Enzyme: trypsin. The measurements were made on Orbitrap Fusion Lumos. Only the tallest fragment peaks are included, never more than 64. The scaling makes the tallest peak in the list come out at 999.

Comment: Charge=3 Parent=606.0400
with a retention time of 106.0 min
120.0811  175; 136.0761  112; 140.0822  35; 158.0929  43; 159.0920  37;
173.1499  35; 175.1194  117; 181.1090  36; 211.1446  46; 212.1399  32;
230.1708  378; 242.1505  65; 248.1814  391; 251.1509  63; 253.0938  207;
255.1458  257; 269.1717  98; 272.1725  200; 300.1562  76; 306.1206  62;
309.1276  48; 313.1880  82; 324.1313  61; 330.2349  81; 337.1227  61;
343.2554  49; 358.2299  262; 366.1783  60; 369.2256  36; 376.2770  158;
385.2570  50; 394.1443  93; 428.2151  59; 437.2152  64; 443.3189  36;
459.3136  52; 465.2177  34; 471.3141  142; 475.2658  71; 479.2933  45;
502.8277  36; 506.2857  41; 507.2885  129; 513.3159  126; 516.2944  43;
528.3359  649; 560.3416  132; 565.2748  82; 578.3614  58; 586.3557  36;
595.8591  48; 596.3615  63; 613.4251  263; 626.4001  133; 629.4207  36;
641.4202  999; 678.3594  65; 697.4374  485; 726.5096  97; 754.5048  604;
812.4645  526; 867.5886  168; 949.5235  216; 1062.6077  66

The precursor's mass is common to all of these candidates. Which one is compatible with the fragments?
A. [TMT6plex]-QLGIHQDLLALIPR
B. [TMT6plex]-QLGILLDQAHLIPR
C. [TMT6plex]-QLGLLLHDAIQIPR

[TMT6plex]-QLGLLLHDAIQIPR, listed as C.

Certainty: 99%
Marked peaks: 158.0929 = y1-17, 175.1194 = y1, 211.1446 = IP internal, 230.1708 = whole tag, 242.1505 = IQ internal, 251.1509 = LH internal, 253.0938 = HD internal, 255.1458 = y2-17, 272.1725 = y2, 300.1562 = DAI internal, 313.1880 = AIQ internal, 324.1313 = HDA internal, 330.2349 = a1, 358.2299 = b1, 366.1783 = LHD internal, 385.2570 = y3, 428.2151 = DAIQ internal, 437.2152 = LHDA internal, 443.3189 = a2, 471.3141 = b2, 475.2658 = y8(2+), 502.8277 = b7(2+), 513.3159 = y4, 528.3359 = b3, 560.3416 = b8(2+), 595.8591 = b9(2+), 596.3615 = b9(2+) 13C, 613.4251 = a4, 626.4001 = y5, 641.4202 = b4, 697.4374 = y6, 726.5096 = a5, 754.5048 = b5, 812.4645 = y7, 867.5886 = b6, 949.5235 = y8, 1062.6077 = y9